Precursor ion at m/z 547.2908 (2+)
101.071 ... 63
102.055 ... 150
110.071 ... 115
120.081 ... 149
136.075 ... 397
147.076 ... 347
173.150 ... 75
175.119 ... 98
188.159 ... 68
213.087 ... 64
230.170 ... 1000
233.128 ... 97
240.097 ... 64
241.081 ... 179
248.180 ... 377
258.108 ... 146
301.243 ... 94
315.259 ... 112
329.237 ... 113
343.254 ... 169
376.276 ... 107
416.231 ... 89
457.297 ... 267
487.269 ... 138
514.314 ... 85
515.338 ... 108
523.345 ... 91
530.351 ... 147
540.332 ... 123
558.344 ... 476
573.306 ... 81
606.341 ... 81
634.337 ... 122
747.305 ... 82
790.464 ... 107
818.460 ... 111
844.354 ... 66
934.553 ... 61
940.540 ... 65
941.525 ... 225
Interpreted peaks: 147.08 = y1; 343.25 = b1; 457.30 = b2; 558.34 = b3; 818.46 = b5; 258.11 = y2-18; 540.33 = b3-18; 315.26 = a1; 530.35 = a3; 790.46 = a5; 101.07 = immonium Q; 102.06 = immonium E; 136.08 = immonium Y; 230.17 = tag ion
Proposed peptide: (+229.16)-INTPYEQ - 95%
Modified residues: a TMT 6/10/11-plex tag on the N-terminus; Molecular formula: C46[13C]4H77N10[15N]O16; Monoisotopic mass: 1092.5654 Da; Precursor mass error: +1.5 ppm; Backbone bonds with an ion: 5 of 6; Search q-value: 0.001; Precursor neutral mass: 1092.567 Da; Termini: one end was not made by the enzyme

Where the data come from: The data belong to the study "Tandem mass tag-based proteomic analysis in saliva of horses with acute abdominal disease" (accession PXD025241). The origin of the sample is Equus caballus. Protease: trypsin. The instrument was Q Exactive Plus.